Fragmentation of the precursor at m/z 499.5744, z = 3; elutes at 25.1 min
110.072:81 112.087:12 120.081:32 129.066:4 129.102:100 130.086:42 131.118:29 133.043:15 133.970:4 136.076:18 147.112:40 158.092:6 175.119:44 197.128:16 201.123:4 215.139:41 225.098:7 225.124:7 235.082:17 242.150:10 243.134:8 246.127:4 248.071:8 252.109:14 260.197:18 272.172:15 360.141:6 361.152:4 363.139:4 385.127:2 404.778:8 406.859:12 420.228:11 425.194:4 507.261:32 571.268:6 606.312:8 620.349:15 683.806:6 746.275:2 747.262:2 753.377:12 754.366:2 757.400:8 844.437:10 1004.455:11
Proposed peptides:
1. IQNHC[Carbamidomethyl]SHLSC[Carbamidomethyl]LK, probability 99%
Mods: carbamidomethylation on C5 and carbamidomethylation on C10
Calculated mass: 1495.7024 Da
Precursor error: -0.7 ppm
Bonds covered: 10 of 11
Ion assignments:
- immonium H, 110.072
- y1-H2O, 129.102
- y1-NH3, 130.086
- immonium C(cam), 133.043
- y1, 147.112
- b2-NH3, 225.124
- b2, 242.150
- y2, 260.197
- int(LSC[Carbamidomethyl]), 361.152
- int(HC[Carbamidomethyl]S), 385.127
- y3, 420.228
- y4, 507.261
- y9^2, 571.268
- y5, 620.349
- y11-NH3^2, 683.806
- y6, 757.400
- y7, 844.437
- y8, 1004.455

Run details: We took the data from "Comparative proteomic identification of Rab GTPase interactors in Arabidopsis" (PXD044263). The origin of the sample is Arabidopsis thaliana. Sample details: strain: Col-0; material: roots; treatment: naphthyl acetic acid; dose: 5 µM; time: 3 days after treatment (17 days growth); medium: 0.3x Murashige and Skoog, 1% sucrose, liquid; extract: anti-GFP co-immunoprecipitation of crosslinked microsomes. The protease used was trypsin. Data were collected on Q Exactive.